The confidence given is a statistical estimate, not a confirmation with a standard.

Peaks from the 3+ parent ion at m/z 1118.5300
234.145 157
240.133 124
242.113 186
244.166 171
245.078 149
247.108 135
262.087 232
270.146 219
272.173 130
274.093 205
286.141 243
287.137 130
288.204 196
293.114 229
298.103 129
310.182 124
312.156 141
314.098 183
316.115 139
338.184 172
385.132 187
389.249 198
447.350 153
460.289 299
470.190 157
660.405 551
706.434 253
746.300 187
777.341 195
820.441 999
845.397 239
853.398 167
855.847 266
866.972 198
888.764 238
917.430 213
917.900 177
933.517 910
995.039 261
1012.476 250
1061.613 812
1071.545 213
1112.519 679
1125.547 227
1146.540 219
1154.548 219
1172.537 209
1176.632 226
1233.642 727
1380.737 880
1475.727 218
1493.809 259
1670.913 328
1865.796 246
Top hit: [Carbamyl]-C[Carbamidomethyl]VADESAENC[Carbamidomethyl]DKSLHTLFGDKLC[Carbamidomethyl]TVATLR
Match probability: 90%
Modified residues: carbamylation on the N-terminus, carbamidomethylation on C1, carbamidomethylation on C10 and carbamidomethylation on C23
Elemental formula: C138H225N41O50S3
Residues the ladder does not order: C1-T16, T24-V25, L28-R29
Assignments: {"y2 +LR": 288.20, "y3 +T": 389.25, "y4 +A": 460.29, "y6 +TV": 660.41, "y7 +C[Carbamidomethyl]": 820.44, "y8 +L": 933.52, "y9 +K": 1061.61, "y10 +D": 1176.63, "y11 +G": 1233.64, "y12 +F": 1380.74, "y13 +L": 1493.81, "precursor-H2O^3": 1112.52, "internal DE": 245.08, "internal C[Carbamidomethyl]T": 262.09, "internal VAD": 286.14, "internal ADE-H2O": 298.10, "internal ADE": 316.12, "internal SLH": 338.18}

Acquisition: The sample comes from Homo sapiens. Experimental condition: material: lymph node metastasis tissue; clinical group: metastatic melanoma; extract: tryptic peptides, SCX fractionated; method: nano-LC C18, Q Exactive top10 DDA; fraction: SCX fraction 500 mM KCl. Frag. method: HCD.